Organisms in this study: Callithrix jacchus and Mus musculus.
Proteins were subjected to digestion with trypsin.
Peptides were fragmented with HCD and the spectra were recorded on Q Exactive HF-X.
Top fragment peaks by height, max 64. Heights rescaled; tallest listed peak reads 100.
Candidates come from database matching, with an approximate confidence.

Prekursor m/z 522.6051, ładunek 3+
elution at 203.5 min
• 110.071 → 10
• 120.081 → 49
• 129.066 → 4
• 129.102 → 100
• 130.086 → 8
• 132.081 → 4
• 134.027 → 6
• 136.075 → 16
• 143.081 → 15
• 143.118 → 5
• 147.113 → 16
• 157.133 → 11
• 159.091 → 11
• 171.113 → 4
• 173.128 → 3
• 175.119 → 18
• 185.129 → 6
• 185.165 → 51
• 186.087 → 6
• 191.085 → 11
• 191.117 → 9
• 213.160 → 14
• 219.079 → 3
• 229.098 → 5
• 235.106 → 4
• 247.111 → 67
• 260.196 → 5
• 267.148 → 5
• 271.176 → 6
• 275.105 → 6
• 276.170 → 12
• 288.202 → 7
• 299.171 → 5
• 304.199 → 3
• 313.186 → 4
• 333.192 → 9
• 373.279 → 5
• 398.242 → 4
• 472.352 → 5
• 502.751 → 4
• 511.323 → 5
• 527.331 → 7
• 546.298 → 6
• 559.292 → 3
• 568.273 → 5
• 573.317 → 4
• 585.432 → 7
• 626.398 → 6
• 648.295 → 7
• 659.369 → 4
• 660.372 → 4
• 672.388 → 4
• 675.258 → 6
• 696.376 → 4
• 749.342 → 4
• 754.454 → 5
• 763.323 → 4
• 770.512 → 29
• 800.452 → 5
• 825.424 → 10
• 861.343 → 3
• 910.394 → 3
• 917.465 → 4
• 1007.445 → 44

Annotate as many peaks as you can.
{"Imm-F": 120.081, "y1-H2O": 129.102, "y1-NH3": 130.086, "y1": 147.113, "Imm-W": 159.091, "a2": 185.165, "b2": 213.160, "b5-H2O^2": 271.176, "y2": 333.192, "y9^2": 568.273, "y5": 648.295, "int. PFDGEE": 675.258, "y6": 763.323, "y7": 910.394, "y8": 1007.445}

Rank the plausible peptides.
IVAFKPFDGEEWK
Estimated confidence: very strong